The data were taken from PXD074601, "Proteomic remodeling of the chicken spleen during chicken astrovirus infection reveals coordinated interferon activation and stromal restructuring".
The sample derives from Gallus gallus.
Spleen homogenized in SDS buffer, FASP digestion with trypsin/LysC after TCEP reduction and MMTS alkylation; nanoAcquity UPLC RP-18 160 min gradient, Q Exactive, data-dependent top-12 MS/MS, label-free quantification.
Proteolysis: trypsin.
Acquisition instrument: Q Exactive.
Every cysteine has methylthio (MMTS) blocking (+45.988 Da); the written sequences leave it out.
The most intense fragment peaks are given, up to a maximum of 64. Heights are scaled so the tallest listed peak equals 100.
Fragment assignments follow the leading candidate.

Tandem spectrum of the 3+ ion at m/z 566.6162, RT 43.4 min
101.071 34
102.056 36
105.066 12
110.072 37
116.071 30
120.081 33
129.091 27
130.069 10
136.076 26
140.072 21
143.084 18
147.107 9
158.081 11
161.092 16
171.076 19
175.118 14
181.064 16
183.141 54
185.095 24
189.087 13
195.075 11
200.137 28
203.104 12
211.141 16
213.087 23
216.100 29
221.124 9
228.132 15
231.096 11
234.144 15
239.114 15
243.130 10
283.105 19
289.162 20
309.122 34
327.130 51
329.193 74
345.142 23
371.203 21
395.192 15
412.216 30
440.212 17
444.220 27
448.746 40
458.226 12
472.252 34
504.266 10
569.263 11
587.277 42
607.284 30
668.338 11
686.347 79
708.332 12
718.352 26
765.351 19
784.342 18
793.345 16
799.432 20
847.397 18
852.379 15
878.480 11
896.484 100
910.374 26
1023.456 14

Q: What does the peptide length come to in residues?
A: 15 residues in total.

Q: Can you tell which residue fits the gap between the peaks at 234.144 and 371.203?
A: With a residue mass of 137.059, histidine (H) matches the gap of 137.059.

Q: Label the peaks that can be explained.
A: y8 at 896.484, y6 at 686.347, b3-H2O at 327.130, y8(2+) at 448.746, imm H at 110.072, a1 at 102.056, y4 at 472.252, imm Q at 101.071, internal-TN at 216.100, b3 at 345.142, b2-H2O at 213.087, y3 at 371.203, y7 at 799.432, b7-H2O at 784.342, b4-H2O at 440.212, y2 at 234.144, internal-TH at 239.114, a2 at 203.104, b4 at 458.226, b2 at 231.096, b5-H2O at 569.263, y6-H2O at 668.338, y8-H2O at 878.480, y9-NH3(2+) at 504.266

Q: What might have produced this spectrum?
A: ETNIESQPIVDTHSK [0.99]
Another precursor seems to contribute: IFRDGEESGTYDGPR/3 at m/z 566.93, with y1 at 175.118, y3 at 329.193, y4 at 444.220, y5 at 607.284, y6 at 708.332, b6 at 718.352, y7 at 765.351, b7 at 847.397, y8 at 852.379